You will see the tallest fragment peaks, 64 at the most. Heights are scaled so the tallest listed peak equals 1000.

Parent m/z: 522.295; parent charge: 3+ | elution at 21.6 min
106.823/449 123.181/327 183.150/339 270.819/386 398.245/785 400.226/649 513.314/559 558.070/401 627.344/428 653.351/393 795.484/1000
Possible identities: {"TPIEDTLPGKLPQR": "probable, 90%"}
Elemental formula: C69H117N19O22
Monoisotopic mass: 1563.8621 Da
Share of listed intensity explained: 60%
Bonds covered: 4 of 13
Species: Eubacterium maltosivorans
Order taken from the database: T1-I3, E4-L7, P8-K10, P12-R14
Peak assignments: 398.245 is y7(2+), 400.226 is y3, 513.314 is y4, 627.344 is y11(2+), 795.484 is y7

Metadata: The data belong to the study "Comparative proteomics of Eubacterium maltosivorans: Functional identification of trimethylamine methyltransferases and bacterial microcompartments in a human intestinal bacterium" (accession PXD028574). The sample was obtained from Eubacterium maltosivorans. Conditions of this sample: material: cells; medium: basal medium with 2.5 g/L peptone and 2.5 g/L yeast extract; treatment: betaine; dose: 20 mM; time: late exponential phase. Peptides were generated by digestion with trypsin. For these measurements the instrument was Orbitrap Exploris 480 and fragmentation was done by HCD.